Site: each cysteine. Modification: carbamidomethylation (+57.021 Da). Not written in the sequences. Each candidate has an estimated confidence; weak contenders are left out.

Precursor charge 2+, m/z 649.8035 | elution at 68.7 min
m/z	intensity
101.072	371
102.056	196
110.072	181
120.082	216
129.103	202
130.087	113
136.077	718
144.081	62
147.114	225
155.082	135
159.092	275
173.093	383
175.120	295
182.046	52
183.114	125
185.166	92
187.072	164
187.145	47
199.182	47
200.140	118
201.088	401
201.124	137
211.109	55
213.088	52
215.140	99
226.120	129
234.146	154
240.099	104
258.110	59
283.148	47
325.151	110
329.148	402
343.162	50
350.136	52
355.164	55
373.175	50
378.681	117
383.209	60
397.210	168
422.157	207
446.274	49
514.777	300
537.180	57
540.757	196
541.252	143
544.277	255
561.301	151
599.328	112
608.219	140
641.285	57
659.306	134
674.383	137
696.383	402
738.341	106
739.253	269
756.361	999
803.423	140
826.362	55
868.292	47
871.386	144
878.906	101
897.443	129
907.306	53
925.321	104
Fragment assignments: [(147.114, "y(1)"), (234.146, "y(2)"), (397.210, "y(3)"), (544.277, "y(4)"), (659.306, "y(5)"), (756.361, "y(6)"), (378.681, "y(6)++"), (871.386, "y(7)"), (201.088, "b(2)"), (329.148, "b(3)"), (129.103, "y(1)-H2O"), (130.087, "y(1)-NH3"), (738.341, "y(6)-H2O"), (540.757, "y(9)-H2O++"), (541.252, "y(9)-NH3++"), (173.093, "a(2)"), (641.285, "precursor-NH3++"), (213.088, "int DP"), (240.099, "int EQ-H2O"), (258.110, "int EQ"), (343.162, "int QVD"), (101.072, "imm. Q"), (102.056, "imm. E"), (120.082, "imm. F"), (136.077, "imm. Y")]
Match: AEQVDPN[+0.9840]FYSK
Match probability: 0.99
Modified residues: deamidation on N7 | Elemental formula: C58H83N13O21 | Matched intensity: 55% | Bonds covered: 9 of 10 | Protein match: Regulator of microtubule dynamics protein 1 (RMDN1, Q96DB5) | Species: Homo sapiens | Order not fixed by the main ion series: A1-E2

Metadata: The sample was sourced from Homo sapiens. Sample conditions: method: Q Exactive, LC-MS/MS. For digestion, trypsin was used. The fragments were produced by HCD.